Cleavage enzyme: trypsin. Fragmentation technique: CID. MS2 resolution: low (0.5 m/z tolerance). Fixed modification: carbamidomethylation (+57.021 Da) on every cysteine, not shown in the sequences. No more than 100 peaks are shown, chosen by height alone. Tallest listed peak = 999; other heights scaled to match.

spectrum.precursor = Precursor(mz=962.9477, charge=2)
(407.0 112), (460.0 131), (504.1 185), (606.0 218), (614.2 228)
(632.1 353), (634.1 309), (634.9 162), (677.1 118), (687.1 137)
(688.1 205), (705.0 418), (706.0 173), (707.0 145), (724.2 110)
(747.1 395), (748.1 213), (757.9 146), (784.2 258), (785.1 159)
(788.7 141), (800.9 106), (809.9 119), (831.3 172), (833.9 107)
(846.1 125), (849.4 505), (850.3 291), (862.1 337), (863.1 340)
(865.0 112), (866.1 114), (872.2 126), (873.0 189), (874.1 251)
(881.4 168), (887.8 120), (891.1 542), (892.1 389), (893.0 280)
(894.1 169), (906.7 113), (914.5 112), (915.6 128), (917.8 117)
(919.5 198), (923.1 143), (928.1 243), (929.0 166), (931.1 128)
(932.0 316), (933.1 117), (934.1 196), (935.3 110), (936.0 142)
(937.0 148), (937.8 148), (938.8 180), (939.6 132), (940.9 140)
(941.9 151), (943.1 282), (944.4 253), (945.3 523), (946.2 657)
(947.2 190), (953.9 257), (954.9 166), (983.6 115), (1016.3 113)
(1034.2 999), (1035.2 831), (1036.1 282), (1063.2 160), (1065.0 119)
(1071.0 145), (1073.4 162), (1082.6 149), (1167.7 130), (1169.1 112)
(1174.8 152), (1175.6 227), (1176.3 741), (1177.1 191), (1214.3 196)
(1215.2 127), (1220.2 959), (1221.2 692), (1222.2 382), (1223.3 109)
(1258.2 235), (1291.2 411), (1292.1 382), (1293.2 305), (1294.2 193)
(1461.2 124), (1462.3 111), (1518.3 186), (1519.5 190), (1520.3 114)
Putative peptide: CFVGGLAWATDDQSLER
Certainty: confident
Also possible: none in contention
PTMs: only the fixed ones
Formula: C83H125N23O28S
Theoretical neutral mass: 1923.8785 Da
Intensity explained: 39%
Bond coverage: 8 of 16
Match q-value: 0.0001
Peak labels:
y9 1034.2
y10 1220.2
y9 M+1 1035.2
y10 M+1 1221.2
b8 891.1
b7 705.0
y11 1291.2
y6 747.1
b8 M+1 892.1
y11 M+1 1292.1
y5 632.1
y7 862.1
b6 634.1
precursor-H2O++ 953.9
a6 606.0
y6 M+1 748.1
y14 M+1 1519.5
y14 1518.3
y4 504.1
b7 M+1 706.0
b6 M+1 634.9
b10 1063.2
b7-H2O 687.1
a7 677.1
b3 407.0